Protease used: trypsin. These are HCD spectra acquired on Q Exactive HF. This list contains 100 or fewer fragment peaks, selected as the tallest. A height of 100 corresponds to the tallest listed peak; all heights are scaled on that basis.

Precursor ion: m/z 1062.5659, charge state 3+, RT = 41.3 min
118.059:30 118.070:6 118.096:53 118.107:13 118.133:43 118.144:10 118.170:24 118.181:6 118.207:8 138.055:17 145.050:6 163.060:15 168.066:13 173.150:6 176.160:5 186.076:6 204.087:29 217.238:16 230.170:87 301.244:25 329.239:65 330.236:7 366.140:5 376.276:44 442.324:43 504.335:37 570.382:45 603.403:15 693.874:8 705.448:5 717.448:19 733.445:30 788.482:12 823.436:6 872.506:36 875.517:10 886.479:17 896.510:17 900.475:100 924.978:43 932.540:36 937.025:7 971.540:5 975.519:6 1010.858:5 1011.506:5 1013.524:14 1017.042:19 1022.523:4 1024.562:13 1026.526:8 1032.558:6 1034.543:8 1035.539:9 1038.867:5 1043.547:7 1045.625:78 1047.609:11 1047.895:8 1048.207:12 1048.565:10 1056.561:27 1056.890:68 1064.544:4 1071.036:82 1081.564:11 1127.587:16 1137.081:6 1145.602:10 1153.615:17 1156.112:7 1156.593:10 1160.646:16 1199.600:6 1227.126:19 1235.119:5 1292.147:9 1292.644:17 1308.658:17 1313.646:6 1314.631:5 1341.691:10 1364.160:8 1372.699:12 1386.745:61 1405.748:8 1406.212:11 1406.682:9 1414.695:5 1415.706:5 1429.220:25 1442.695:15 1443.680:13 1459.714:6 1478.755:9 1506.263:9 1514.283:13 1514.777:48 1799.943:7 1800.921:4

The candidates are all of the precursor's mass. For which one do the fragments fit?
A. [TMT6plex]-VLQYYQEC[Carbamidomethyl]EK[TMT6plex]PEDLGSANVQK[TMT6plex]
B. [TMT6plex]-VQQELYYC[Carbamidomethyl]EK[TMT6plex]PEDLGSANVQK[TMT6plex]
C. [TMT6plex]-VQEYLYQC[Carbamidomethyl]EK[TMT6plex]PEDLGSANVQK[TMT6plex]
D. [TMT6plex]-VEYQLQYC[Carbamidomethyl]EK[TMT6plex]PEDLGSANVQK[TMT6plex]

Answer: A

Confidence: high
Fragment matches:
* 900.475 = b10++
* 230.170 = cleaved tag
* 1071.036 = b13++
* 1045.625 = y8
* 1056.890 = prec-NH3+++
* 329.239 = b1
* 1386.745 = y11
* 570.382 = b3
* 376.276 = y1
* 442.324 = b2
* 504.335 = y2
* 932.540 = y7
* 872.506 = y12++
* 733.445 = b4
* 1056.561 = prec-H2O+++
* 301.244 = a1
* 1429.220 = y20++
* 1227.126 = y17++
* 1017.042 = y14++
* 717.448 = y4
* 1308.658 = y18++
* 896.510 = b5
* 1292.644 = b18++ iso1
* 1153.615 = b7
* 1160.646 = y9
* 1127.587 = b14++
* 603.403 = y3
* 1442.695 = b9
* 1013.524 = b12++
* 1024.562 = b6
* 788.482 = y5
* 1372.699 = y19++
* 1081.564 = y15++
* 875.517 = y6
* 1145.602 = y16++
* 1341.691 = b19++
* 1292.147 = b18++
* 693.874 = y11++
* 937.025 = y13++
* 1799.943 = b10
* 1137.081 = y16-NH3++
* 1313.646 = b8
* 1199.600 = b16++
* 705.448 = a4
* 1415.706 = a9 iso1
* 1414.695 = a9
* 1235.119 = b17++